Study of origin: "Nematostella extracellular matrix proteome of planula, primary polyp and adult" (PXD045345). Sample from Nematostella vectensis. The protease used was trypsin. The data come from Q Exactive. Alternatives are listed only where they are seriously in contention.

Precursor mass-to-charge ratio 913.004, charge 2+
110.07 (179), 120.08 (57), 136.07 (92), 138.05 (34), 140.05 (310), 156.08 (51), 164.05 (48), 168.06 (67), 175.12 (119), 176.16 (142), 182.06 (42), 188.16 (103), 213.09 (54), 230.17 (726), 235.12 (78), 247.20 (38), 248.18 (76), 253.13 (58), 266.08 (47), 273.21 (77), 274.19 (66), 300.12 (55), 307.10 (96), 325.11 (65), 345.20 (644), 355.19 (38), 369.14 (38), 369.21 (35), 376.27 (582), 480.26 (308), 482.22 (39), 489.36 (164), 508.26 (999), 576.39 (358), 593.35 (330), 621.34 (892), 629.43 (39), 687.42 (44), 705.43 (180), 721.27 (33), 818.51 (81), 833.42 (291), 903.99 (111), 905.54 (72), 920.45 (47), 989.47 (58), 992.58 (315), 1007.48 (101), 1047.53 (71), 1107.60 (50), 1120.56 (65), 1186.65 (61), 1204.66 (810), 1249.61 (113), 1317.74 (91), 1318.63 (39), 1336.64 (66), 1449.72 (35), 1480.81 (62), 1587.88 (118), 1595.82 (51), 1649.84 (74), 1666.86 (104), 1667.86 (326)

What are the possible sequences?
{"(+229.16)-DYLPDSSIESLK(+229.16)": 0.99}

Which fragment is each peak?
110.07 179 unknown
120.08 57 unknown
136.07 92 imm Y
138.05 34 unknown
140.05 310 unknown
156.08 51 unknown
164.05 48 unknown
168.06 67 unknown
175.12 119 unknown
176.16 142 unknown
182.06 42 unknown
188.16 103 unknown
213.09 54 internal-PD
230.17 726 whole tag
235.12 78 unknown
247.20 38 unknown
248.18 76 unknown
253.13 58 unknown
266.08 47 unknown
273.21 77 unknown
274.19 66 unknown
300.12 55 internal-PDS
307.10 96 unknown
325.11 65 unknown
345.20 644 b1
355.19 38 unknown
369.14 38 unknown
369.21 35 unknown
376.27 582 y1
480.26 308 a2
482.22 39 unknown
489.36 164 y2
508.26 999 b2
576.39 358 y3
593.35 330 a3
621.34 892 b3
629.43 39 unknown
687.42 44 y4-18
705.43 180 y4
721.27 33 unknown
818.51 81 y5
833.42 291 b5
903.99 111 prec-18^2+
905.54 72 y6
920.45 47 b6
989.47 58 b7-18
992.58 315 y7
1007.48 101 b7
1047.53 71 unknown
1107.60 50 y8
1120.56 65 b8
1186.65 61 y9-18
1204.66 810 y9
1249.61 113 b9
1317.74 91 y10
1318.63 39 b10-18
1336.64 66 b10
1449.72 35 b11
1480.81 62 y11
1587.88 118 unknown
1595.82 51 unknown
1649.84 74 unknown
1666.86 104 unknown
1667.86 326 unknown

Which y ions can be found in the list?
y1, y2, y3, y4, y5, y6, y7, y8, y9, y10 and y11.

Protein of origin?
AAA+ ATPase domain-containing protein (NEMVEDRAFT_v1g244806, A7SF03), residues 274 to 285.

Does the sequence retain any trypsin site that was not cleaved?
Missed cleavages: none.

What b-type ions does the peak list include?
b1, b2, b3, b5, b6, b7, b8, b9, b10 and b11.